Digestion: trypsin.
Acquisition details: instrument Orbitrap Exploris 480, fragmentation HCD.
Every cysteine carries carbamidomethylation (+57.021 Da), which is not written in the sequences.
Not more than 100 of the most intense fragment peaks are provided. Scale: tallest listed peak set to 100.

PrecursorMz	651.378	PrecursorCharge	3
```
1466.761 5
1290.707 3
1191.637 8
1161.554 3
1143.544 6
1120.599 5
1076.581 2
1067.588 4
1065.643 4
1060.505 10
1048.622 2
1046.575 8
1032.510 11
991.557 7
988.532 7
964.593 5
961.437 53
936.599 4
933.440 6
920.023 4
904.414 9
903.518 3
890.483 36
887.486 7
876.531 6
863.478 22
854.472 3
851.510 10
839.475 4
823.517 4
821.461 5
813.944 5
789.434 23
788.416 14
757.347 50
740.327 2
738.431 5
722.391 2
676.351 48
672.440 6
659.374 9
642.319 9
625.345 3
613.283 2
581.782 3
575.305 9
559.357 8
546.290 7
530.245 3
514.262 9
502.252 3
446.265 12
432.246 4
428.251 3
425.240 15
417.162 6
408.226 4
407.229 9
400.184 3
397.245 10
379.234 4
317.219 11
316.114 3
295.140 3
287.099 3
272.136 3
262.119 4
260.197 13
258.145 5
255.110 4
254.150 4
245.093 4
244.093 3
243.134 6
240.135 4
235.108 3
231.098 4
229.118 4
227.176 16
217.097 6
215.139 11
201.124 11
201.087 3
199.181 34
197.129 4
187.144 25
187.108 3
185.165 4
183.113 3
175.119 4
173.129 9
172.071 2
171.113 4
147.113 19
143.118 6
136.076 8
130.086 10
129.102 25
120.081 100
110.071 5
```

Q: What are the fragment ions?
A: 147.113 is y1 +K; 260.197 is y2 +I; 432.246 is y4 +GD; 546.290 is y5 +N; 659.374 is y6 +L; 788.416 is y7 +E; 887.486 is y8 +V; 988.532 is y9 +T; 813.944 is y16++; 863.478 is y17++ +V; 920.023 is y18++ +L; 227.176 is b2 +LL; 851.510 is b9; 964.593 is b10 +L; 1065.643 is b11 +T; 903.518 is b18++; 129.102 is y1-H2O; 130.086 is y1-NH3; 854.472 is y17-H2O++; 1048.622 is b11-NH3; 199.181 is a2; 823.517 is a9; 936.599 is a10; 287.099 is int. NGD; 400.184 is int. LNGD

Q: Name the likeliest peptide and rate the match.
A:
1) LLVGRPGSALTVELNGDIK | 99%
Probable co-eluting peptide: DRIEQDFGVTITEEGIK, charge 3, m/z 650.67; its peaks: 272.136 is b2; 317.219 is y3; 446.265 is y4; 514.262 is b4; 575.305 is y5; 642.319 is b5; 676.351 is y6; 757.347 is b6; 789.434 is y7; 890.483 is y8; 904.414 is b7; 961.437 is b8; 1046.575 is y10; 1060.505 is b9; 1161.554 is b10